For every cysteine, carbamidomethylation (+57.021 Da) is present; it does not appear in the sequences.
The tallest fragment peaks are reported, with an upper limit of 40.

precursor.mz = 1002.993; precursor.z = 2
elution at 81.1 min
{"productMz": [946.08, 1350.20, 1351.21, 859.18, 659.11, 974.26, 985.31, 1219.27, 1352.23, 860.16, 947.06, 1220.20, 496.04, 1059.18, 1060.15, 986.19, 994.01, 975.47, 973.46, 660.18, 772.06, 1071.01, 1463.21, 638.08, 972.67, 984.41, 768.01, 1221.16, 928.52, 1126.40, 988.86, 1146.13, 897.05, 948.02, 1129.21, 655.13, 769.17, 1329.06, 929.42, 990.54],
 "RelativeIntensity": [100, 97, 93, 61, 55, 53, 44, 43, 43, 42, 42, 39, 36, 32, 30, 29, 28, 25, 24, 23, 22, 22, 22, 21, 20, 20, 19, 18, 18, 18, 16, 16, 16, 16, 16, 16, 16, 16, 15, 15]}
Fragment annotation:
- 496.04: y4
- 638.08: b7-NH3
- 655.13: b7
- 659.11: y5
- 660.18: y5 13C
- 768.01: b8-H2O
- 772.06: y6
- 859.18: y7
- 860.16: y7 13C
- 946.08: y8 or b9
- 1059.18: y9
- 1129.21: b11-NH3
- 1146.13: b11
- 1219.27: y10
- 1220.20: y10 13C
- 1350.20: y11
- 1351.21: y11 13C
Peptide: AAAINTIMCLSSLYDYAK
Probability correct: 0.99
Modifications: only the fixed ones
Chemical formula: C88H141N21O28S2
Calculated monoisotopic mass: 2003.9696 Da
Share of listed intensity explained: 56%
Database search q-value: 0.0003
Precursor neutral mass: 2003.971 Da
Residues the ladder does not order: A1-I7, L10-S11, D15-K18

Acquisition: The enzyme used for digestion was trypsin. MS/MS fragmentation: CID. Fragment m/z values are accurate only to about 0.5.